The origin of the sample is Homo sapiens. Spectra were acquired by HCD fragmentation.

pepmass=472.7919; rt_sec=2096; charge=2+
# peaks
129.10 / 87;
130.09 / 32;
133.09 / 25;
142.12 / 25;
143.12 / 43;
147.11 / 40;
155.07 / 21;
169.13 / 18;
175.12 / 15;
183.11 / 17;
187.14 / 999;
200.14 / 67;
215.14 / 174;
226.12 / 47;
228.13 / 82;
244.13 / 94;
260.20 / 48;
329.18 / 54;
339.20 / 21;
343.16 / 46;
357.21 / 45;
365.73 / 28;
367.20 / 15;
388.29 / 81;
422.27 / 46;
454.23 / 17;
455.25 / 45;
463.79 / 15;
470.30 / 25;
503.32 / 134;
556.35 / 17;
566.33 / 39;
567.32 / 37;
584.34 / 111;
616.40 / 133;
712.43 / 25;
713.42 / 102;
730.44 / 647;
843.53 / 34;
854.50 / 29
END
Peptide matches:
- TLNIDKLK [99%]
PTMs: none; Molecular formula: C42H77N11O13; Mass error: -1.0 ppm; Intensity explained: 85%; Backbone bonds with an ion: 7 of 7; Protein: Nucleoporin p58/p45 (NUP58, Q9BVL2); Protein's organism: Homo sapiens; Precursor neutral mass: 943.569 Da
Annotation:
129.10  y1-H2O
130.09  y1-NH3
147.11  y1
187.14  a2
200.14  internal-LN-CO
215.14  b2
228.13  internal-LN
244.13  internal-DK
260.20  y2
329.18  b3
343.16  internal-NID
357.21  y6-NH3 2+
365.73  y6 2+
388.29  y3
422.27  y7 2+
463.79  prec-H2O 2+
470.30  internal-IDKL
503.32  y4
616.40  y5
712.43  y6-H2O
713.42  y6-NH3
730.44  y6
843.53  y7